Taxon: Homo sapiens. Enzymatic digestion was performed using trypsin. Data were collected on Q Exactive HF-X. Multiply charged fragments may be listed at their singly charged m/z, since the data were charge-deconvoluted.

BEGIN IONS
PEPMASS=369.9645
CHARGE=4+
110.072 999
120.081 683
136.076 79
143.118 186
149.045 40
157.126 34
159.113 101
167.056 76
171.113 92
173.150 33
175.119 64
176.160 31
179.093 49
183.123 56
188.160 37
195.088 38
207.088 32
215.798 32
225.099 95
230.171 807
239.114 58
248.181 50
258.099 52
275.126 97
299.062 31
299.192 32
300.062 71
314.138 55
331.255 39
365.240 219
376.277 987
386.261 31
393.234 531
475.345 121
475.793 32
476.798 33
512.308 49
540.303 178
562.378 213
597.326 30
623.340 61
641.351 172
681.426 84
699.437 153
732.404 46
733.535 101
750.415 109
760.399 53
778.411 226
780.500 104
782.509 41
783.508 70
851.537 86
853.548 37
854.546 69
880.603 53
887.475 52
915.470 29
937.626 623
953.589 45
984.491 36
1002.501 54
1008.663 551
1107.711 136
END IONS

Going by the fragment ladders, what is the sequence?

With a charge of 4+, the precursor at m/z 369.9645 amounts to 1475.829 Da as a neutral molecule.

Series: y; read from: C-terminus; start: water plus a proton (19.018):
y1 376.277: +357.259 = K(+229.16)
y2 475.345: +99.068 = V
y3 562.378: +87.033 = S
y4 699.437: +137.059 = H
Step from the final y ion to the whole peptide (MH+): 777.40 = a gap of unknown composition

The b series is read from the N-terminus and starts from a proton (1.007):
b1 393.234: +392.227 = Y with the terminal +229.16
b2 540.303: +147.069 = F
b3 641.351: +101.048 = T
b4 778.411: +137.060 = H
b5 915.470: +137.059 = H
b6 1002.501: +87.031 = S
From the last b ion to the whole peptide (MH+ - H2O): 456.32 = a gap (could be K(+229.16) + V, in either order)

Assigned peptide [+229.1629]-YFTHHSVK[+229.1629], theoretical mass 1475.829 Da.

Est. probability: 0.99
Ions assigned: immonium H = 110.07, immonium F = 120.08, immonium Y = 136.08, internal HS-18 = 207.09, internal HS = 225.10, whole tag = 230.17, internal TH = 239.11, internal HH = 275.13, a1 = 365.24, y1 = 376.28, b1 = 393.23, y2 = 475.35, a2 = 512.31, b2 = 540.30, y3 = 562.38, b3-18 = 623.34, b3 = 641.35, y4-18 = 681.43, y4 = 699.44, a4 = 750.42, b4-18 = 760.40, b4 = 778.41, a5 = 887.48, b5 = 915.47, b6-18 = 984.49, b6 = 1002.50